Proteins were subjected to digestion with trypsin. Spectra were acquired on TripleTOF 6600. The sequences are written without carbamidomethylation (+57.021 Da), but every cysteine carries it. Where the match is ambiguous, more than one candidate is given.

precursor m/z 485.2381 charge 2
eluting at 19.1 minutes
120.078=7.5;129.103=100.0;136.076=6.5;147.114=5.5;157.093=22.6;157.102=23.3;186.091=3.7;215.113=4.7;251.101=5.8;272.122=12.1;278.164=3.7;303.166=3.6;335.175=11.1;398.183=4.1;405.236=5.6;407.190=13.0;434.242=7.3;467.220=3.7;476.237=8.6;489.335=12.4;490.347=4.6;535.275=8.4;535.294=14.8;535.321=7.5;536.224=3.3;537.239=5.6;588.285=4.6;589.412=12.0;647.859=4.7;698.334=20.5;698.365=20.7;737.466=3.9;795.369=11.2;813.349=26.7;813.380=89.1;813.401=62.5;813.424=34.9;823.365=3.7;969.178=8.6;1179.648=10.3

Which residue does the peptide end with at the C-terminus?
K, that is, lysine.

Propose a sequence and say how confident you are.
GVDYTVGMK (high)

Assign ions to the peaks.
147.114 → y1 +K
335.175 → y3 +GM
434.242 → y4 +V
535.294 → y5 +T
698.365 → y6 +Y
813.380 → y7 +D
407.190 → y7^2
272.122 → b3 +GVD
823.365 → b8
795.369 → y7-H2O
398.183 → y7-H2O^2
129.103 → a2
476.237 → p-H2O^2
136.076 → Imm-Y